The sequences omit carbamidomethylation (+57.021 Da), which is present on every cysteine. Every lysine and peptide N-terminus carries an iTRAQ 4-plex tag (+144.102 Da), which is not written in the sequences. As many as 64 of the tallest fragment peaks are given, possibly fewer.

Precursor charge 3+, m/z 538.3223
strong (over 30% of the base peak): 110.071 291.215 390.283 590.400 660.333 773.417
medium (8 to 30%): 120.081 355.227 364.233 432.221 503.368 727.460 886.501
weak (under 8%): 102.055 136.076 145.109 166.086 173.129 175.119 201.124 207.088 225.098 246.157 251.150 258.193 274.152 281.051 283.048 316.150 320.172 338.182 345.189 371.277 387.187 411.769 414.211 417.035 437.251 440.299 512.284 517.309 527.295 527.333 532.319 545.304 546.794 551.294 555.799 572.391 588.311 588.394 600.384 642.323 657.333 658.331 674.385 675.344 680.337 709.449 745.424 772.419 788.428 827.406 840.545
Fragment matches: y1 +K (291.215), y2 +V (390.283), y3 +I (503.368), y4 +S (590.400), y5 +H (727.460), y5 2+ (364.233), y6 +L (840.545), b1 +E (274.152), b2 +A (345.189), b3 +S (432.221), b4 +I (545.304), b5 +D (660.333), b6 +I (773.417), b7 +L (886.501), b8 2+ +H (512.284), b9 2+ +S (555.799), y4-H2O (572.391), y5-H2O (709.449), y5-H2O 2+ (355.227), y6-H2O 2+ (411.769), b3-H2O (414.211), b4-H2O (527.295), b5-H2O (642.323), b9-H2O 2+ (546.794), a1 (246.157), a4 (517.309), a6 (745.424), parent-H2O 3+ (532.319), internal SI-CO (173.129), internal SI (201.124), internal HS-H2O (207.088), internal HS (225.098), internal LH (251.150), internal SID (316.150), internal LHS-H2O (320.172), internal LHS (338.182), internal ASID (387.187), internal HSIV (437.251), imm. E (102.055), imm. H (110.071), tag ion (145.109)
Ranked matches: {"EASIDILHSIVK": 0.99}
Modifications: only the fixed ones; Monoisotopic mass: 1611.9439 Da; Precursor mass error: +0.7 ppm; Bond coverage: 11 of 11; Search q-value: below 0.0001; From protein: 26S proteasome non-ATPase regulatory subunit 11 (Psmd11, Q8BG32); Species: Mus musculus; Order not fixed by the main ion series: none

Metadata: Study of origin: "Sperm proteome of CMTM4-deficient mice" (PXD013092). The biological material was derived from Mus musculus. Recorded for this sample: material: sperm; itraq mix: Cmtm4 knockout and wild type. Proteins were digested with trypsin. Acquisition was done on Q Exactive.